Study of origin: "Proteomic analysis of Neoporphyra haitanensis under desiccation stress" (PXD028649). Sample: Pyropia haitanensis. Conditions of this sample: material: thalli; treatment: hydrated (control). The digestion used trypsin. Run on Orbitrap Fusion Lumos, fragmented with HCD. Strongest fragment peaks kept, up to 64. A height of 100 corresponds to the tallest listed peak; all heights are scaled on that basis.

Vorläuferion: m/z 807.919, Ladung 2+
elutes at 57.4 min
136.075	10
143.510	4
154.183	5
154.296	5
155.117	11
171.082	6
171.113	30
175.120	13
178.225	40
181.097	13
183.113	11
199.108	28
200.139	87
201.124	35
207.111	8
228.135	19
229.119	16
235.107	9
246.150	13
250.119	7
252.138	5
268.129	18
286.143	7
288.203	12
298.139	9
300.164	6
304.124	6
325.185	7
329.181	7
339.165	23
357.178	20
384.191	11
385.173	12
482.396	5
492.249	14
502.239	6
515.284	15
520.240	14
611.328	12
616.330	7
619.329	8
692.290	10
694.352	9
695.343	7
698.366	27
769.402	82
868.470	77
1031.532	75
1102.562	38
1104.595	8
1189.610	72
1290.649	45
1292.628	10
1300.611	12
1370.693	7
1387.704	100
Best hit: NLPTSAYVASFAFAR [0.99]
Molecular formula: C75H111N19O21 | Neutral mass: 1613.823 Da | Stretches of unproven order: N1-L2, F11-A14
Labelled peaks: y1 +R (175.120); y5 (611.328); y6 +S (698.366); y7 +A (769.402); y8 +V (868.470); y9 +Y (1031.532); y10 +A (1102.562); y11 +S (1189.610); y12 +T (1290.649); y13 +P (1387.704); y13 2+ (694.352); b2 +NL (228.135); b3 +P (325.185); y13-NH3 (1370.693); a2 (200.139); internal VA (171.113); internal PT-H2O (181.097); internal PT (199.108); internal AY-CO (207.111); internal AY (235.107); internal PTSA (357.178); internal PTSAY (520.240); immonium Y (136.075)